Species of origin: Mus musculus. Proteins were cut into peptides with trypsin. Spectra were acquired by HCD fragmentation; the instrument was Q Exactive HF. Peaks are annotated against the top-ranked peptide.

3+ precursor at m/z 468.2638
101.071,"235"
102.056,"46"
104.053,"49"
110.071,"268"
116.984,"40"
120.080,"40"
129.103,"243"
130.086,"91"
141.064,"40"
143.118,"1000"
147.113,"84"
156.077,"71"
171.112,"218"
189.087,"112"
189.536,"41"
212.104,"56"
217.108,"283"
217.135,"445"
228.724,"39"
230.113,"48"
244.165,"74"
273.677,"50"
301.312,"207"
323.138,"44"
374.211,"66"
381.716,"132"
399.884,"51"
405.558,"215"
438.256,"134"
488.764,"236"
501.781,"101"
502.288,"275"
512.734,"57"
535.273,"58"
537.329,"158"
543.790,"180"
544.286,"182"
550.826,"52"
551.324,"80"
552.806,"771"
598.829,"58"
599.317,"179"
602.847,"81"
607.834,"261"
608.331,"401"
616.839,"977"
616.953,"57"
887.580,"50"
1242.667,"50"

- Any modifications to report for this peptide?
  Modifications to report: none.

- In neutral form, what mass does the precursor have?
  1401.770 Da, obtained as 3 × (m/z − 1.00728).

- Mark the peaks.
  101.07: immonium Q | 102.06: immonium E | 129.10: y1-H2O | 130.09: y1-NH3 | 143.12: a2 | 147.11: y1 | 171.11: b2 | 212.10: int QT-H2O | 230.11: int QT | 273.68: y4++ | 381.72: y6++ | 438.26: y7++ | 502.29: y8++ | 552.81: y9++ | 607.83: y10-H2O++ | 608.33: y10-NH3++ | 616.84: y10++

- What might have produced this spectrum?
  {"GLQTQLSESRRK": "almost certain"}

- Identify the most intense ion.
  The peak at m/z 143.118 is a2: the first 2 residues (GL), charge 1+, minus CO.